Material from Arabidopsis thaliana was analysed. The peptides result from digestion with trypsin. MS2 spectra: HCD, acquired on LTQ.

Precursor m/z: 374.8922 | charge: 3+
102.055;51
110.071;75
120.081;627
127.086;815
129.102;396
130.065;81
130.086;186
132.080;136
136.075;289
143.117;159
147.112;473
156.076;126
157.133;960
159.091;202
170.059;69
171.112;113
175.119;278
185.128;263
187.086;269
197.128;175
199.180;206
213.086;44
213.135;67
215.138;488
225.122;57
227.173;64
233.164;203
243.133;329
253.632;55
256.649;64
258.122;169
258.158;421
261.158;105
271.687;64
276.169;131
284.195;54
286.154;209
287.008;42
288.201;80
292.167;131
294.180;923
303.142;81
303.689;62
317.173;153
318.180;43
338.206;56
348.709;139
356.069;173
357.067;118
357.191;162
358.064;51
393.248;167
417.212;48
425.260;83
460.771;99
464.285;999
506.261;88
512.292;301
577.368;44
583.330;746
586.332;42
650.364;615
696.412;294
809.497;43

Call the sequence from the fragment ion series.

Precursor m/z = 374.8922, charge = 3+, neutral mass = 1121.655 Da.

y ladder as read from the C-terminus, with water plus a proton (19.018) as the base:
y1 175.119: +156.101 = R
y2 288.201: +113.082 = L/I
y3 425.260: +137.059 = H
y4 512.292: +87.032 = S
y5 583.330: +71.038 = A
y6 696.412: +113.082 = L/I
y7 809.497: +113.085 = L/I
Last y ion to whole peptide (MH+): 313.17 = a stretch that the mass alone does not identify

That gives {313.17}LLASHLR; these steps do not settle the rest. Leu and Ile weigh the same, so both are written L.

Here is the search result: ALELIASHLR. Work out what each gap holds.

- ALE: calculated 313.164, observed 313.17
Whole peptide: calculated 1121.656 Da, measured 1121.655.

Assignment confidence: 99%
Marked peaks: a(2) = 157.13, y(5) = 583.33, y(4) = 512.29, y(6) = 696.41, y(1) = 175.12, b(2) = 185.13, y(6) 2+ = 348.71, y(5) 2+ = 292.17, y(8)-H2O 2+ = 460.77, y(3) = 425.26, y(2) = 288.20, Imm-H = 110.07, y(3) 2+ = 213.14, y(4) 2+ = 256.65, Imm-E = 102.06, y(7) = 809.50